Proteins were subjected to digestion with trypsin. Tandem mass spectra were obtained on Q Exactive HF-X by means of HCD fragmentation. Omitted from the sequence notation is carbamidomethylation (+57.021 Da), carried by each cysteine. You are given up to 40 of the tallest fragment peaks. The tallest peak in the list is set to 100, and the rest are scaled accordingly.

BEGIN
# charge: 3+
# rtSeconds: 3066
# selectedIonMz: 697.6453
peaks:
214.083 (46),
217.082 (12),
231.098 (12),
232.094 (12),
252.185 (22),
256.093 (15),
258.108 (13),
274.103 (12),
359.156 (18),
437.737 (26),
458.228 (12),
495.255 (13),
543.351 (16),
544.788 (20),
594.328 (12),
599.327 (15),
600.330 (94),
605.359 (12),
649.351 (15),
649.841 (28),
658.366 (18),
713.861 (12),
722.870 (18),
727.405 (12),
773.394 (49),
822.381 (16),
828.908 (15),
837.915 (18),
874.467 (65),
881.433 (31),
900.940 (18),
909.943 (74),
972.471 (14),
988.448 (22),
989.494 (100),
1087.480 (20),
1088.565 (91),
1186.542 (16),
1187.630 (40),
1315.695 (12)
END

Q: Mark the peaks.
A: 252.185 [y2]; 543.351 [y4]; 658.366 [y5]; 1087.480 [y8]; 1186.542 [y9]; 822.381 [y13++]; 232.094 [b3]; 727.405 [y6-H3PO4]; 874.467 [y7-H3PO4]; 437.737 [y7-H3PO4++]; 989.494 [y8-H3PO4]; 495.255 [y8-H3PO4++]; 1088.565 [y9-H3PO4]; 544.788 [y9-H3PO4++]; 1187.630 [y10-H3PO4]; 594.328 [y10-H3PO4++]; 1315.695 [y11-H3PO4]; 722.870 [y12-H3PO4++]; 773.394 [y13-H3PO4++]; 837.915 [y14-H3PO4++]; 881.433 [y15-H3PO4++]; 909.943 [y16-H3PO4++]; 214.083 [b3-H2O]; 217.082 [int SE]; 231.098 [int ET]; 256.093 [int GSE-H2O]; 258.108 [int EQ]; 274.103 [int GSE]; 359.156 [int TEQ]; 458.228 [int TEQV]

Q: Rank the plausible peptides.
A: SSGSETEQVVDFS[Phospho]DR[Label:13C(6)]ETK[Label:2H(4)] - 0.99